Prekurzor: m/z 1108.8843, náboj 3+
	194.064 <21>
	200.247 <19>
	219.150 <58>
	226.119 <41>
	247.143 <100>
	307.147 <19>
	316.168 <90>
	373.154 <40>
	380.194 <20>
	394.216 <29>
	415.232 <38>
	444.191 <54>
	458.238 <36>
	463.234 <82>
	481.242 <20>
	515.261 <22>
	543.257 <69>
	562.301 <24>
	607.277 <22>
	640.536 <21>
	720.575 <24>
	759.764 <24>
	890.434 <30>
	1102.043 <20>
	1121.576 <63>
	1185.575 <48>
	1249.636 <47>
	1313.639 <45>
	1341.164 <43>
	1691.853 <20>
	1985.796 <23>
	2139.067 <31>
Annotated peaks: 458.238 y4, 1185.575 y11, 1313.639 y13, 1691.853 y17, 1102.043 y22 2+, 247.143 b2, 394.216 b3, 481.242 b4, 2139.067 y22-CH4SO, 463.234 b4-H2O, 562.301 b5-H2O, 219.150 a2, 226.119 int. GAP, 373.154 int. PQM[Oxidation], 444.191 int. PQM[Oxidation]A, 543.257 int. PQM[Oxidation]AV
Suggested sequence: FVFSVPQM[Oxidation]AVPEGDLHAAVGAPVM[Oxidation]SPLSPGER, probability 90%
Modified residues: oxidation on M8 and oxidation on M24
Calculated monoisotopic mass: 3323.6319 Da
Precursor mass error: -0.2 ppm
Taxon: Homo sapiens

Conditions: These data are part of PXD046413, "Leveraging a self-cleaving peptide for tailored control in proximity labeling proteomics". organism=Homo sapiens. Sample details: material: cells; extract: streptavidin pull-down of biotinylated proteins. Enzyme used for proteolysis: trypsin. Which instrument? Q Exactive HF. The software merged each recognised isotope cluster into one peak at charge 1.